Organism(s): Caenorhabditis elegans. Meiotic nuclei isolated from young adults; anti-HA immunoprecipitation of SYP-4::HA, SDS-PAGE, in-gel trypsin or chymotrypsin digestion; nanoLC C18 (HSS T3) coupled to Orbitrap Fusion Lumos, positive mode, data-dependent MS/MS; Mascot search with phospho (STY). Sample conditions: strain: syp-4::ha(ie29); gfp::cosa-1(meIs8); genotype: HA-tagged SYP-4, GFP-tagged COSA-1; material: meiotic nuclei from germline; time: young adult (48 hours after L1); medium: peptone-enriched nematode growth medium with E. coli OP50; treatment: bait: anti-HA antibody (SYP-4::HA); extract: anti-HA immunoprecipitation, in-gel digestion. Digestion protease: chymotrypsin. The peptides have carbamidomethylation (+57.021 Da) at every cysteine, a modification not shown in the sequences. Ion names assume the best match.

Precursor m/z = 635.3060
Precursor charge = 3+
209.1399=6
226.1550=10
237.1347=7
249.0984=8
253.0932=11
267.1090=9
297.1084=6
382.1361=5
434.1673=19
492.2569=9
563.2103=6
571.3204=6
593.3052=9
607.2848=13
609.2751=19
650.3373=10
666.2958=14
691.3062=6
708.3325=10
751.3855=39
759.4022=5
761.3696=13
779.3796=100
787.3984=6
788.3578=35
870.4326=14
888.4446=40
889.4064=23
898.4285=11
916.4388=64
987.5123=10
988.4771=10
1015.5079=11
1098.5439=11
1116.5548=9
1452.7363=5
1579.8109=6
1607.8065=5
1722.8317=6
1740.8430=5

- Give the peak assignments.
  297.1084 is y(2) +DY | 434.1673 is y(3) +H | 563.2103 is y(4) +E | 691.3062 is y(5) +K | 788.3578 is y(6) +P | 889.4064 is y(7) +T | 988.4771 is y(8) +V | 267.1090 is b(2) +EH | 609.2751 is b(5) +RAD | 666.2958 is b(6) +G | 779.3796 is b(7) +L | 916.4388 is b(8) +H | 1015.5079 is b(9) +V | 1116.5548 is b(10) +T | 1607.8065 is b(14) | 1722.8317 is b(15) +D | 249.0984 is b(2)-H2O | 761.3696 is b(7)-H2O | 898.4285 is b(8)-H2O | 1098.5439 is b(10)-H2O | 1452.7363 is b(13)-H2O | 751.3855 is a(7) | 888.4446 is a(8) | 987.5123 is a(9) | 1579.8109 is a(14) | 209.1399 is internal-HV-CO | 226.1550 is internal-PK | 237.1347 is internal-HV | 253.0932 is internal-HD | 382.1361 is internal-EHD | 492.2569 is internal-PKEH | 607.2848 is internal-PKEHD

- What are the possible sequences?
  EHRADGLHVTPKEHDY (99%)

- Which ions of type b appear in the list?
  b2, b5, b6, b7, b8, b9, b10, b14 and b15.

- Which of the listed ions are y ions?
  y2, y3, y4, y5, y6, y7 and y8.

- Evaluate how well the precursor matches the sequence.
  The calculated m/z equals 635.3064; accordingly, the error equals -0.6 ppm.

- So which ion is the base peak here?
  Identity of m/z 779.3796: b(7) - the first 7 residues (EHRADGL), charge 1+.